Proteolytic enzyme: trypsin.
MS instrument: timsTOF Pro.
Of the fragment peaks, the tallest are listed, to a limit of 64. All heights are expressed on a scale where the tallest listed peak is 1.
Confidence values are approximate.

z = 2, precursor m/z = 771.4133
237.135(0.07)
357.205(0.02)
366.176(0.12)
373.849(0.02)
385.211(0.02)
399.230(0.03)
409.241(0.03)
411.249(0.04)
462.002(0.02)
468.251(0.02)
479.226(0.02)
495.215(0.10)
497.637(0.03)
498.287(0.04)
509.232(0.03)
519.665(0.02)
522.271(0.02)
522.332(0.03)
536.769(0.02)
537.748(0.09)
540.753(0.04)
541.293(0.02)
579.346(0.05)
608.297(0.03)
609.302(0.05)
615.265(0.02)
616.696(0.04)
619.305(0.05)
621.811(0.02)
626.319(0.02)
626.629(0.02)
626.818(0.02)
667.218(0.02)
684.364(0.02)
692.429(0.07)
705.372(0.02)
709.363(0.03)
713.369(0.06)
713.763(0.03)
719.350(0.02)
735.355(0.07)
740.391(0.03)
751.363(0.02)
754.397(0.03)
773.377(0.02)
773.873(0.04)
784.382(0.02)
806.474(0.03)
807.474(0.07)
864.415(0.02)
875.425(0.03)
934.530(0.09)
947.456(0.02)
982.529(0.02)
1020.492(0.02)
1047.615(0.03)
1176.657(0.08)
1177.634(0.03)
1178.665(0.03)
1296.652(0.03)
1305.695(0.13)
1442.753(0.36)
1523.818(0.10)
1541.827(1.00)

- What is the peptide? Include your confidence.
  VHEELQNLGLYVK
Reliability: 0.99

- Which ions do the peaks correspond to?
  237.14 (b2); 366.18 (b3); 409.24 (y3); 495.22 (b4); 509.23 (internal HEEL); 522.33 (y4); 579.35 (y5); 608.30 (b5); 692.43 (y6); 713.37 (y12-NH3++); 806.47 (y7); 934.53 (y8); 1020.49 (b9); 1047.62 (y9); 1176.66 (y10); 1296.65 (b11); 1305.70 (y11); 1442.75 (y12); 1541.83 (precursor)

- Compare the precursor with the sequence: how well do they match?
  Calculation gives m/z 771.4197, hence an error of -8.4 ppm.

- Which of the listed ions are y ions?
  y3, y4, y5, y6, y7, y8, y9, y10, y11 and y12.

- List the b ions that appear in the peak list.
  b2, b3, b4, b5, b9 and b11.

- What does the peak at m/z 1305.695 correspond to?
  The m/z 1305.695 peak is y11, meaning the last 11 residues (EELQNLGLYVK), charge 1+.